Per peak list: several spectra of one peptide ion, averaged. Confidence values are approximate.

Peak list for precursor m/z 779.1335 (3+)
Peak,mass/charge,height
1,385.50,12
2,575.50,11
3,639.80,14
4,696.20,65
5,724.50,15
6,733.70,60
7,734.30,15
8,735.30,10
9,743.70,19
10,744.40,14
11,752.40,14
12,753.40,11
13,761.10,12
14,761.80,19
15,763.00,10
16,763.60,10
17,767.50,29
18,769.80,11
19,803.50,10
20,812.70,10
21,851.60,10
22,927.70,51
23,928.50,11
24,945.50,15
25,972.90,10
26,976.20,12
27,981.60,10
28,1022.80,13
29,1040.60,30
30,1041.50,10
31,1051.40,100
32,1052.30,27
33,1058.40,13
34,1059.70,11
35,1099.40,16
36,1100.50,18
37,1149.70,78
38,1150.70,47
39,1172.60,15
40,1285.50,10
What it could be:
1. HPGVNLLVDIKPVNDLLIIPR [confident]
PTMs: none
Intensity explained: 56%
Cleavages seen: 9 of 20
Source protein: Phosphatidylglycerol phospholipase C (SPAC4D7.02c, O14169)
Residues the ladder does not order: N5-D9, P12-D15, I19-R21
Fragment annotation:
mz,ion
724.50,y6
1149.70,y10
575.50,y10++
639.80,y11++
696.20,y12++
972.90,y17++
1022.80,y18++
1051.40,y19++
733.70,y20+++
945.50,b9
1058.40,b10
976.20,b18++
1040.60,b10-H2O
1041.50,b10-H2O isotope
1150.70,y10 isotope

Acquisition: The sample was sourced from Schizosaccharomyces pombe. Fragmentation used: CID. Fragments were measured at unit resolution, so match them within 0.5 m/z.